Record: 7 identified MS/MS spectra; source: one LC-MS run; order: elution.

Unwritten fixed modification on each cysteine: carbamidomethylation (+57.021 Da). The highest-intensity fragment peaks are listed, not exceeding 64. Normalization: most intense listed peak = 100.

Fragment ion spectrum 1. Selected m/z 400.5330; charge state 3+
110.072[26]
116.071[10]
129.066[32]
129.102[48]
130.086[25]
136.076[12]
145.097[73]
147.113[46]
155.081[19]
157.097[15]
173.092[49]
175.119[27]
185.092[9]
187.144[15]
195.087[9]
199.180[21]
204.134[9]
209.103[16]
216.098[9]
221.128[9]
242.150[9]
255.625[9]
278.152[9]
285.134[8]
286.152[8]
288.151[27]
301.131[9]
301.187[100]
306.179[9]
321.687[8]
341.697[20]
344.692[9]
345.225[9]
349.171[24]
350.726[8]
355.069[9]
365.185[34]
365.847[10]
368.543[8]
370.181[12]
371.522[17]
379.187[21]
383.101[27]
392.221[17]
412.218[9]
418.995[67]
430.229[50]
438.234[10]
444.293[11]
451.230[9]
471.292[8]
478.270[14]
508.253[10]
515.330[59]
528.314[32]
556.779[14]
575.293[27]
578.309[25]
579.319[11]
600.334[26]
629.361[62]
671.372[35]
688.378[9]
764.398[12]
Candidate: SPNHGQTISMK
Reliability: 99%
Ion assignments:
ion	m/z
y1	147.113
y2	278.152
y3	365.185
y4	478.270
y5	579.319
y7	764.398
y8++	451.230
y9++	508.253
y10++	556.779
y10+++	371.522
b2	185.092
y1-H2O	129.102
y1-NH3	130.086
a2	157.097
H immonium	110.072

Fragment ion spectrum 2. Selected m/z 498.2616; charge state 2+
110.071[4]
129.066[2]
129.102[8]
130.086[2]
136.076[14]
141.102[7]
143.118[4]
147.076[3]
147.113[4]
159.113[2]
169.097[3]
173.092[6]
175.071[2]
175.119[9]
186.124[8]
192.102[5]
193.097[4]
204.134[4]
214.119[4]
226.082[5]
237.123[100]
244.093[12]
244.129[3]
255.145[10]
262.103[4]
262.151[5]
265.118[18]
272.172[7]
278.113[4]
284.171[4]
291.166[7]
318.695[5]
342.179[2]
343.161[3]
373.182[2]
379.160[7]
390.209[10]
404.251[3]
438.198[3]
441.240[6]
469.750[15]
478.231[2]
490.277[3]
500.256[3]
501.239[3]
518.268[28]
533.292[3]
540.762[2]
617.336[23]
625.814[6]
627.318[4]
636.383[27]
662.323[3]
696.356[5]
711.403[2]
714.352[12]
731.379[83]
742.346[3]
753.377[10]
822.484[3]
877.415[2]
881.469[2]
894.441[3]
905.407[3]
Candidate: K[+114.0429]GYELSGK
Reliability: 90%
Ion assignments:
ion	m/z
y1	147.113
y2	204.134
y3	291.166
y4	404.251
y5	533.292
y6	696.356
y7	753.377
y1-H2O	129.102
y1-NH3	130.086
y2-H2O	186.124
a2	272.172
Y immonium	136.076
Looks chimeric with: TYNVQQSR [z=2] - y1 175.119, y2 262.151, b2 265.118, b3 379.160, y3 390.209, b4 478.231, y4 518.268, y5 617.336, y6 731.379, y7 894.441

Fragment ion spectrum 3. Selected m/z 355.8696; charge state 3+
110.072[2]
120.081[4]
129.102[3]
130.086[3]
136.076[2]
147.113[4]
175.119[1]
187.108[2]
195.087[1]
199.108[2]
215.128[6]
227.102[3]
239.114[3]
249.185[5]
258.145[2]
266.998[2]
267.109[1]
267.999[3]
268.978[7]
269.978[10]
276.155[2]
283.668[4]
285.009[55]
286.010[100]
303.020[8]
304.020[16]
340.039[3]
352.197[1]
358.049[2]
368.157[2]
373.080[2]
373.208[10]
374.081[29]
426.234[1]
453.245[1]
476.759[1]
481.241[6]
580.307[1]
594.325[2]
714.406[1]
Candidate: LTHEIVPEK
Reliability: 90%
Ion assignments:
ion	m/z
y1	147.113
y2	276.155
y3	373.208
y3++	187.108
y6	714.406
y7++	426.234
y8++	476.759
b3	352.197
b4	481.241
b5	594.325
y1-H2O	129.102
y1-NH3	130.086
y2-H2O	258.145
a4	453.245
H immonium	110.072

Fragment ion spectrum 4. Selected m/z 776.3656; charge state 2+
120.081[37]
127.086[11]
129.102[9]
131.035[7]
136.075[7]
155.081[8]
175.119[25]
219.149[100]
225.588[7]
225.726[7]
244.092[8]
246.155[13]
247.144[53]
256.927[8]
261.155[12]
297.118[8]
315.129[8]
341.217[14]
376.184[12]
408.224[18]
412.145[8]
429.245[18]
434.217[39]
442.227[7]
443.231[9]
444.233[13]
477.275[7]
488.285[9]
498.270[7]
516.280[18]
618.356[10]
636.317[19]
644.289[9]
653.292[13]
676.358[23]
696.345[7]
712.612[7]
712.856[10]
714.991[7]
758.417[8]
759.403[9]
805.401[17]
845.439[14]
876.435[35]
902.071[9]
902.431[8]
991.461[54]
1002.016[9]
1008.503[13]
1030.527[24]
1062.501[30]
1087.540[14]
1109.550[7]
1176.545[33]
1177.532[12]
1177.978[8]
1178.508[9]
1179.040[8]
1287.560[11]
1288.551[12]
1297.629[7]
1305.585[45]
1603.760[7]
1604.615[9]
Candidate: FVENADAEK[+114.0429]GMAR
Reliability: 99%
Ion assignments:
ion	m/z
y1	175.119
y2	246.155
y4	434.217
y5	676.358
y6	805.401
y7	876.435
y8	991.461
y9	1062.501
y10	1176.545
y11	1305.585
y11++	653.292
b2	247.144
b3	376.184
y11-H2O	1287.560
y11-H2O++	644.289
b11-H2O	1288.551
a2	219.149
EN internal	244.092
ENA-H2O internal	297.118
ENA internal	315.129
F immonium	120.081

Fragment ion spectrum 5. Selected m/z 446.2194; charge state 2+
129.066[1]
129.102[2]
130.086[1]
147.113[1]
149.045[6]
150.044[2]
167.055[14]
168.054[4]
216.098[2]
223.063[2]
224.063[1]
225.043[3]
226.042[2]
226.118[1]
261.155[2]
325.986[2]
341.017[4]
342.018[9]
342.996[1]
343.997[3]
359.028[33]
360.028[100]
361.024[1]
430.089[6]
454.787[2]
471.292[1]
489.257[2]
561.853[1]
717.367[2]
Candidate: SSDLWQR
Reliability: 90%
Ion assignments:
ion	m/z
y3	489.257
y5	717.367

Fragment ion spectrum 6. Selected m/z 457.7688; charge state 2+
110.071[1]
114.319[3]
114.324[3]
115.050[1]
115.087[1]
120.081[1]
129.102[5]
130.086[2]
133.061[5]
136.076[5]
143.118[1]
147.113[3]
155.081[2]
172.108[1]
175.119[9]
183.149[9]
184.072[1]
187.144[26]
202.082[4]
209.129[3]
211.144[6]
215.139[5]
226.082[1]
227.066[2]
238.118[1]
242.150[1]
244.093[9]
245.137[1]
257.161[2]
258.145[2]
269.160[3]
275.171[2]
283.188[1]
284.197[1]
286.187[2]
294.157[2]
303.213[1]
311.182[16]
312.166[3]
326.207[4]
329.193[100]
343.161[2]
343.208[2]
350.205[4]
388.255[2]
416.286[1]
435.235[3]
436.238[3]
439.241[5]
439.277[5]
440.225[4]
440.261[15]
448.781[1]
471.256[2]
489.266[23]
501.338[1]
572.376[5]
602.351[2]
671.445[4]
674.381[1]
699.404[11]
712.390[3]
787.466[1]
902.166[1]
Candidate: DQVALLQK
Reliability: 90%
Ion assignments:
ion	m/z
y1	147.113
y2	275.171
y3	388.255
y4	501.338
y5	572.376
y6	671.445
b2	244.093
b3	343.161
y1-H2O	129.102
y1-NH3	130.086
y2-H2O	257.161
y2-NH3	258.145
b2-H2O	226.082
b2-NH3	227.066

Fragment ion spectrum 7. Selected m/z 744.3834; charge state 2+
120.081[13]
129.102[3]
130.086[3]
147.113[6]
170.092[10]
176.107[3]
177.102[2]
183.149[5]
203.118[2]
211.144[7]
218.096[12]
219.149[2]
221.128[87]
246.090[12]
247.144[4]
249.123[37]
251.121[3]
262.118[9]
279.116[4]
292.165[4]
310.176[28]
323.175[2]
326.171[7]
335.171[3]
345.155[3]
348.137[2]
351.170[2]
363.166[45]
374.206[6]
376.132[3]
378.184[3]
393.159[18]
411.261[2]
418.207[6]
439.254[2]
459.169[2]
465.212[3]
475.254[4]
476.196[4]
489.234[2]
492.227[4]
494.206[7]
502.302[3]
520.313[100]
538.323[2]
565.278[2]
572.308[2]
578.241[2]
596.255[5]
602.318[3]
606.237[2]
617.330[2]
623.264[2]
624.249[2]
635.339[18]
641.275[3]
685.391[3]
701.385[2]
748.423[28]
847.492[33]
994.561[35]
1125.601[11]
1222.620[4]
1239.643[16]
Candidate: TFNMFVLDPIYK
Reliability: 99%
Ion assignments:
ion	m/z
y1	147.113
y2	310.176
y4	520.313
y5	635.339
y6	748.423
y7	847.492
y8	994.561
y9	1125.601
y10	1239.643
b2	249.123
b3	363.166
b4	494.206
b5	641.275
y1-H2O	129.102
y1-NH3	130.086
y2-H2O	292.165
y4-H2O	502.302
y5-H2O	617.330
y10-NH3	1222.620
b3-H2O	345.155
b4-H2O	476.196
b5-H2O	623.264
b5-NH3	624.249
a2	221.128
a3	335.171
PI-CO internal	183.149
PI internal	211.144
NM-CO internal	218.096
FV-CO internal	219.149
NM internal	246.090
FV internal	247.144
MF-CO internal	251.121
FN internal	262.118
MF internal	279.116
LDP internal	326.171
PIY internal	374.206
MFV internal	378.184
FNM internal	393.159
LDPI internal	439.254
FVLD internal	475.254
DPIY internal	489.234
NMFV internal	492.227
F immonium	120.081

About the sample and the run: organism=Phaffia rhodozyma. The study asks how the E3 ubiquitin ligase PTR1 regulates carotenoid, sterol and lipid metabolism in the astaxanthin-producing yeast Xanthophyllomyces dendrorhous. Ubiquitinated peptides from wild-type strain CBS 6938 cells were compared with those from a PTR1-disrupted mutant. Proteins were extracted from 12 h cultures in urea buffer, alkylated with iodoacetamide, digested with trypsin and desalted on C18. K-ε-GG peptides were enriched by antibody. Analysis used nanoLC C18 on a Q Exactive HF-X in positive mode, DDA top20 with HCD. Sample details: strain: CBS 6938; material: cells; time: 12 h culture; extract: K-ε-GG ubiquitin remnant peptide enrichment. The digest was prepared with trypsin. Acquisition details: instrument Q Exactive HF-X, fragmentation HCD.